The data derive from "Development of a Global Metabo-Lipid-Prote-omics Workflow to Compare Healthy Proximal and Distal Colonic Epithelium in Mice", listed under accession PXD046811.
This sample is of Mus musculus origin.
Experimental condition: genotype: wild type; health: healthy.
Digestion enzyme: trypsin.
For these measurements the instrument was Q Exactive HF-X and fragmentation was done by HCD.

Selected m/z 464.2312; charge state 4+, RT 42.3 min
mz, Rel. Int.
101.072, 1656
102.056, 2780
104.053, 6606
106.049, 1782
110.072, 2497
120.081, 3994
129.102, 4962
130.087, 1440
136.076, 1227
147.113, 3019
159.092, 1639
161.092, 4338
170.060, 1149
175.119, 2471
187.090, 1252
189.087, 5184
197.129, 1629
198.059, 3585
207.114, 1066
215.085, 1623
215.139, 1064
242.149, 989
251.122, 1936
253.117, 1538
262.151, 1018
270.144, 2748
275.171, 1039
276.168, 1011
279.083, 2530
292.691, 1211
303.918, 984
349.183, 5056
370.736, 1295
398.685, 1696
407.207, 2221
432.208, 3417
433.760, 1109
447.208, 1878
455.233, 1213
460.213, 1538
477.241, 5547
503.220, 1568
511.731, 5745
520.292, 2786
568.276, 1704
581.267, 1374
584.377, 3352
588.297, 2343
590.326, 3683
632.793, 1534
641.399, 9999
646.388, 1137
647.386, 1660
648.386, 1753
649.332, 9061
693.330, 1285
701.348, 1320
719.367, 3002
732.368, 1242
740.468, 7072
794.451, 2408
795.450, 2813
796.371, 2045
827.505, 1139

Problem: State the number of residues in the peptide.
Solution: It has 16 residues.

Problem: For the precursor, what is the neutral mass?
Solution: Using (m/z − 1.00728) × 4, the mass is 1852.896 Da.

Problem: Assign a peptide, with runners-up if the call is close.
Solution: HKDEAPSQELELQSSR
Match confidence: 0.99

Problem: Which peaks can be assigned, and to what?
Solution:
m/z 175.119: y1 +R
m/z 262.151: y2 +S
m/z 349.183: y3 +S
m/z 477.241: y4 +Q
m/z 590.326: y5 +L
m/z 719.367: y6 +E
m/z 581.267: b5
m/z 447.208: b8++ +PSQ
m/z 511.731: b9++ +E
m/z 568.276: b10++ +L
m/z 632.793: b11++ +E
m/z 460.213: y4-NH3
m/z 503.220: b9-NH3++
m/z 101.072: imm. Q
m/z 102.056: imm. E
m/z 110.072: imm. H
Further peaks fit a co-eluting peptide: MM[Oxidation]EIMTR/2 at m/z 464.21, with y2 276.168, b2 279.083, y3 407.207, y4 520.292, y5 649.332, y6 796.371